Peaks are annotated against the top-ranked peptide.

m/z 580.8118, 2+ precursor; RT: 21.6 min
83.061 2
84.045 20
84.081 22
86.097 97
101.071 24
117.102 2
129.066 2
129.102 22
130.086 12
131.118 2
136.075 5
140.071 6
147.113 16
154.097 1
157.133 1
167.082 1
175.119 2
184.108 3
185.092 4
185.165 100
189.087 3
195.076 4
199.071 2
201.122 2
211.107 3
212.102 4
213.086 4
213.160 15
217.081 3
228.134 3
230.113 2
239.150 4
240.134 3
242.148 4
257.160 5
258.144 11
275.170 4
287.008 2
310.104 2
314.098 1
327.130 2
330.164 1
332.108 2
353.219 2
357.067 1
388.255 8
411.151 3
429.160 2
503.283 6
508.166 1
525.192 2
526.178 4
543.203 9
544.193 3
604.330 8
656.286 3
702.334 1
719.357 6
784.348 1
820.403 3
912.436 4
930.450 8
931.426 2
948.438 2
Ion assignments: y1 +K = 147.113, y2 +Q = 275.170, y3 +L = 388.255, y4 +D = 503.283, y5 +T = 604.330, y6 +D = 719.357, y7 +T = 820.403, b2 +LV = 213.160, y1-H2O = 129.102, y1-NH3 = 130.086, y2-H2O = 257.160, y2-NH3 = 258.144, y6-NH3 = 702.334, y8-H2O = 930.450, a2 = 185.165, internal-TD-CO = 189.087, internal-TD-H2O = 199.071, internal-QT-H2O = 212.102, internal-TD = 217.081, internal-VQ = 228.134, internal-QT = 230.113, internal-LQ = 242.148, internal-DTD-H2O = 314.098, internal-TDL = 330.164, internal-DTD = 332.108, immonium Q-NH3 = 84.045, immonium K-NH3 = 84.081, immonium L/I = 86.097, immonium Q = 101.071
Peptide call: LVQTDTDLQK - 0.99
Mods: none
Molecular formula: C49H85N13O19
Theoretical neutral mass: 1159.6085 Da
Error: +0.5 ppm
Cleavages seen: 8 of 9
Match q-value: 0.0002
Protein match: Chromosomal replication initiator protein DnaA (dnaA, A0A0B6AP05)
Protein's organism: Priestia megaterium
Residues whose order the peaks leave open: L1-V2

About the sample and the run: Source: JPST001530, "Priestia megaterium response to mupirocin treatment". Origin (species): Priestia megaterium NBRC 15308 = ATCC 14581. The peptides come from proteins digested with trypsin. Instrument = Q Exactive.